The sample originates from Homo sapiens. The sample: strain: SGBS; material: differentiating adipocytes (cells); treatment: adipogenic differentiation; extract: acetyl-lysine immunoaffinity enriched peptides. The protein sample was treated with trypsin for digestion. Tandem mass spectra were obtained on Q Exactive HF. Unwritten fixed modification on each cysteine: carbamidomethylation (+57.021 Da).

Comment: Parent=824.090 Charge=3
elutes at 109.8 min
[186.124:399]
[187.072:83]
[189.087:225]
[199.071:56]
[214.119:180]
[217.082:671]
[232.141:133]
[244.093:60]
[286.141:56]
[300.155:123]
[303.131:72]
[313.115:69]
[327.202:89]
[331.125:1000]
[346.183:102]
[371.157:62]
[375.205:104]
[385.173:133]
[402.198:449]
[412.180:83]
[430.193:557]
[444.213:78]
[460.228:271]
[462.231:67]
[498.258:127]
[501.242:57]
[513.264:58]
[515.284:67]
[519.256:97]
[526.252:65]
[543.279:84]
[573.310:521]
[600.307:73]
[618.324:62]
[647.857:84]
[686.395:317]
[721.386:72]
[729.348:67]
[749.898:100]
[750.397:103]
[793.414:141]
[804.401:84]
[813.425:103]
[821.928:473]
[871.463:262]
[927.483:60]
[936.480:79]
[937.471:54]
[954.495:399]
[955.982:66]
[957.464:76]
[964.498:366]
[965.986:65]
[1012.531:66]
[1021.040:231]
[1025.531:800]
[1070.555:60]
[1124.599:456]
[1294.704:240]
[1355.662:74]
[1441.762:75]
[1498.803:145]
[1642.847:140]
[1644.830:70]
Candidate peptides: {"SENVLGEVGSGFK[Acetyl]VAMHILNNGR": "99%"}
Modified residues: acetylation on K13 | Bonds covered: 18 of 22 | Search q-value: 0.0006 | From protein: Very long-chain specific acyl-CoA dehydrogenase, mitochondrial (ACADVL, P49748) | Location: 319-341 | Taxon: Homo sapiens | Specificity: one end was not made by the enzyme | Order taken from the database: S1-E2, G6-E7, M16-H17, G22-R23
Assignments:
[186.124:399] "NV-CO internal"
[187.072:83] "GE internal"
[189.087:225] "a2"
[199.071:56] "b2-H2O"
[214.119:180] "NV internal"
[217.082:671] "b2"
[232.141:133] "y2"
[244.093:60] "EN internal"
[286.141:56] "GEV internal"
[300.155:123] "LGE internal"
[303.131:72] "a3"
[313.115:69] "b3-H2O"
[327.202:89] "NVL internal"
[331.125:1000] "b3"
[346.183:102] "y3"
[371.157:62] "none"
[375.205:104] "GFK[Acetyl] internal"
[385.173:133] "none"
[402.198:449] "a4"
[412.180:83] "b4-H2O"
[430.193:557] "b4"
[444.213:78] "none"
[460.228:271] "y4"
[462.231:67] "SGFK[Acetyl] internal"
[498.258:127] "none"
[501.242:57] "none"
[513.264:58] "y9²⁺"
[515.284:67] "a5"
[519.256:97] "none"
[526.252:65] "b5-NH3"
[543.279:84] "b5"
[573.310:521] "y5"
[600.307:73] "none"
[618.324:62] "none"
[647.857:84] "y11²⁺"
[686.395:317] "y6"
[721.386:72] "y12²⁺"
[729.348:67] "b7"
[749.898:100] "y13²⁺"
[750.397:103] "y13²⁺ M+1"
[793.414:141] "y14²⁺"
[804.401:84] "none"
[813.425:103] "none"
[821.928:473] "y15²⁺"
[871.463:262] "y16²⁺"
[927.483:60] "none"
[936.480:79] "none"
[937.471:54] "y8-NH3"
[954.495:399] "y8"
[955.982:66] "y18-NH3²⁺"
[957.464:76] "none"
[964.498:366] "y18²⁺"
[965.986:65] "none"
[1012.531:66] "y19-NH3²⁺"
[1021.040:231] "y19²⁺"
[1025.531:800] "y9"
[1070.555:60] "none"
[1124.599:456] "y10"
[1294.704:240] "y11"
[1355.662:74] "none"
[1441.762:75] "y12"
[1498.803:145] "y13"
[1642.847:140] "y15"
[1644.830:70] "none"